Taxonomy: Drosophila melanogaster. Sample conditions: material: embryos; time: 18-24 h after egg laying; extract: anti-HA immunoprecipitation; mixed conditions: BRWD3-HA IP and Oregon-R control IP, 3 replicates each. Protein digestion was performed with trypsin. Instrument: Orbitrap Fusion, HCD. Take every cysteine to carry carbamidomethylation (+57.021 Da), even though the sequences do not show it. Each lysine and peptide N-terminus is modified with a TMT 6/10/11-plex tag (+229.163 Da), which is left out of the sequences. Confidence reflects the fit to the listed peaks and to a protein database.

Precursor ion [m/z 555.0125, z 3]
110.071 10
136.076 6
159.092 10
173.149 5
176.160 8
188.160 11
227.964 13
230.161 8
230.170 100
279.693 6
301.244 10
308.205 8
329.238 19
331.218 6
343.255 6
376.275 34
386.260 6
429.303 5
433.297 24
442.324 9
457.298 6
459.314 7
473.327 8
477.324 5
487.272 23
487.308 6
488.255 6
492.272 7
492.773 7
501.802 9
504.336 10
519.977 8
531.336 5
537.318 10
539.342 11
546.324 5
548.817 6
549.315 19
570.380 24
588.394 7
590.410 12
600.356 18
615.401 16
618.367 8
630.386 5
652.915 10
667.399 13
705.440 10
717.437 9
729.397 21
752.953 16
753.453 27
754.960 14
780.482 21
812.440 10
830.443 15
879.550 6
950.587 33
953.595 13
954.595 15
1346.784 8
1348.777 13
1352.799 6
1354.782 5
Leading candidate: EEIKDLTK (90%)
Mods: only the fixed ones
Molecular formula: C66[13C]12H134N13[15N]3O22
Bonds covered: 6 of 7
Observed mass: 1662.016 Da
Order not fixed by the main ion series: I3-K4
Peaks accounted for: y2-H2O^2+ at 230.161 | tag ion at 230.170 | a1 at 331.218 | y1 at 376.275 | y2-H2O at 459.314 | y2 at 477.324 | b2 at 488.255 | b5^2+ at 537.318 | y6^2+ at 588.394 | y3 at 590.410 | y7^2+ at 652.915 | y4 at 705.440